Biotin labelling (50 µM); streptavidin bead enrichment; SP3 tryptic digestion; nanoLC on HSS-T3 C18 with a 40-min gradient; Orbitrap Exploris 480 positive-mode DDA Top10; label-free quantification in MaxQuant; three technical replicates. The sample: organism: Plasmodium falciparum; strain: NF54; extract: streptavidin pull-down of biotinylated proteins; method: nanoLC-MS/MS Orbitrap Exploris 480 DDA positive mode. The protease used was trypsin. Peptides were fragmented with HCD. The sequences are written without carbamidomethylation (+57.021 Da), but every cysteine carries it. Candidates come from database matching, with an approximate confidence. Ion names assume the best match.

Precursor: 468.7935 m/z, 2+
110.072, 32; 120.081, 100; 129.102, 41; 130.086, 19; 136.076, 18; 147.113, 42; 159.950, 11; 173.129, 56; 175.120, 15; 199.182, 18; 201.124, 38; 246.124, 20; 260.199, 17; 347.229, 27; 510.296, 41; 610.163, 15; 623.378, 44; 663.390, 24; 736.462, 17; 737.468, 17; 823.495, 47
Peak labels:
- y1 +K, 147.11
- y2 +L, 260.20
- y3 +S, 347.23
- y4 +Y, 510.30
- y5 +L, 623.38
- y6 +L, 736.46
- y7 +S, 823.50
- b2 +LS, 201.12
- y1-18, 129.10
- y1-17, 130.09
- a2, 173.13
- immonium Y, 136.08
Call: LSLLYSLK
Est. probability: 0.99
Modified residues: none | Molecular formula: C45H77N9O12 | Mass error: +3.5 ppm | Bond coverage: 7 of 7 | Neutral mass: 935.572 Da